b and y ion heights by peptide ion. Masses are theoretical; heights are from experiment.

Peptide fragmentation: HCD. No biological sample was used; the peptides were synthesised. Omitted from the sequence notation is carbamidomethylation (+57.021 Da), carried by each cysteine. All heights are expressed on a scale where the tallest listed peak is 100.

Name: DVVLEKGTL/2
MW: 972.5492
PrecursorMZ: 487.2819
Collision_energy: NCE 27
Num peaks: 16
132.102 9 y1
215.103 100 b2
233.150 2 y2
290.171 1 y3
314.171 33 b3
330.700 2 y6^2
380.234 26 y7^2
418.266 20 y4
421.735 1 b8^2
427.255 4 b4
429.768 1 y8^2
547.309 47 y5
556.298 1 b5
660.393 84 y6
759.461 96 y7
842.462 5 b8

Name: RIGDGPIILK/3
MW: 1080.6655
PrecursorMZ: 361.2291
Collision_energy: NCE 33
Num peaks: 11
147.113 77 y1
187.144 2 y3^2
260.197 49 y2
270.192 7 b2
292.213 7 y5^2
327.214 11 b3
373.281 20 y3
442.241 76 b4
486.365 15 y4
499.262 100 b5
709.399 4 b7

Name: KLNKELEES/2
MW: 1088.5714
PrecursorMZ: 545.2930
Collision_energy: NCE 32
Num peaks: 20
106.050 73 y1
235.092 34 y2
242.186 22 b2
307.187 3 b5^2
356.229 39 b3
363.729 15 b6^2
364.135 12 y3
428.250 33 b7^2
477.219 6 y4
481.245 2 y8^2
484.324 30 b4
492.772 88 b8^2
606.262 6 y5
613.367 31 b5
726.451 48 b6
734.357 20 y6
848.400 74 y7
855.493 100 b7
961.484 55 y8
984.536 18 b8

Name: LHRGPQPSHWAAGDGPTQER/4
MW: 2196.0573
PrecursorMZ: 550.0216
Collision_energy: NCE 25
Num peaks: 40
175.119 4 y1
204.129 2 b3^2
251.150 7 b2
304.162 9 y2
315.664 61 y5^2
337.514 3 b9^3
344.175 28 y6^2
345.196 16 b6^2
399.541 39 b10^3
401.688 6 y7^2
423.220 100 b11^3
430.199 4 y8^2
432.220 23 y3
446.899 68 b12^3
465.717 10 y9^2
465.906 20 b13^3
501.236 4 y10^2
504.248 55 b14^3
505.768 54 b9^2
523.255 59 b15^3
533.268 37 y4
555.606 4 b16^3
589.289 6 b17^3
594.276 6 y11^2
598.807 12 b10^2
630.321 37 y5
634.326 24 b11^2
649.645 10 y18^3
669.844 15 b12^2
687.342 29 y6
695.332 17 y19^3
698.355 10 b13^2
754.847 11 y14^2
755.869 35 b14^2
784.379 68 b15^2
802.369 13 y7
859.390 27 y8
883.430 3 b17^2
930.428 38 y9
1001.465 11 y10

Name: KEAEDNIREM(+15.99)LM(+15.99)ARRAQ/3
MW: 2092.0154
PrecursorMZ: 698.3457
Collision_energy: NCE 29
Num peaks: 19
147.076 100 y1
218.114 9 y2
258.145 13 b2
301.180 12 y5^2
329.182 17 b3
374.215 7 y3
431.240 10 y7^2
458.225 8 b4
504.758 24 y8^2
543.265 9 b9^2
569.279 11 y9^2
573.251 55 b5
673.324 13 b11^2
760.893 44 y12^2
818.406 10 y13^2
918.446 15 y15^2
973.980 12 b16^2
982.967 13 y16^2
1085.522 15 b9

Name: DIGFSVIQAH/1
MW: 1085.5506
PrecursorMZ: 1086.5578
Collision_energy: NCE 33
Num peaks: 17
156.077 100 y1
227.114 64 y2
229.118 18 b2
286.140 44 b3
355.172 58 y3
433.208 39 b4
468.257 65 y4
520.240 32 b5
567.325 18 y5
619.309 49 b6
654.357 16 y6
732.393 19 b7
801.425 4 y7
858.447 11 y8
860.451 6 b8
931.488 11 b9
971.531 5 y9

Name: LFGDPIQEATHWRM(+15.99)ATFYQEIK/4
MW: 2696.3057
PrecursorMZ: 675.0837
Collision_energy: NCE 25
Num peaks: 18
147.113 6 y1
260.197 3 y2
261.160 16 b2
318.181 2 b3
433.208 4 b4
605.299 2 b11^2
685.663 2 y16^3
744.869 2 y11^2
755.709 26 y18^3
794.051 3 y19^3
813.058 63 y20^3
813.379 100 b20^3
813.398 100 y12^2
862.081 27 y21^3
863.922 4 y13^2
899.441 4 y14^2
963.962 3 y15^2
1027.991 6 y16^2

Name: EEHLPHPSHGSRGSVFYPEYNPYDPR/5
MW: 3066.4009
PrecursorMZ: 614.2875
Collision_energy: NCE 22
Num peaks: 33
175.119 2 y1
259.092 1 b2
272.172 100 y2
324.161 51 y5^2
381.182 12 y6^2
387.199 5 y3
396.151 2 b3
462.714 3 y7^2
509.235 4 b4
532.749 1 b9^2
536.594 2 b15^3
550.262 10 y4
575.762 2 y9^2
585.617 15 b16^3
606.288 5 b5
639.971 63 b17^3
647.315 98 y5
672.322 6 b18^3
711.337 2 b13^2
715.336 94 b19^3
743.343 4 y19^3
743.347 4 b6
761.358 16 y6
769.691 18 b20^3
775.694 1 y20^3
804.387 2 b15^2
807.705 16 b21^3
877.922 10 b16^2
924.421 4 y7
959.453 18 b17^2
1064.491 2 b9
1072.501 14 b19^2
1154.032 3 b20^2

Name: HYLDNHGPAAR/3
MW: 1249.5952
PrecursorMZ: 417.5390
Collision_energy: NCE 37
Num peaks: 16
175.119 40 y1
207.627 3 y4^2
246.156 6 y2
301.130 49 b2
304.667 15 y6^2
317.193 13 y3
414.246 53 y4
419.202 2 y8^2
471.267 100 y5
475.744 2 y9^2
529.241 11 b4
608.326 7 y6
643.283 16 b5
722.369 6 y7
837.396 6 y8
950.480 3 y9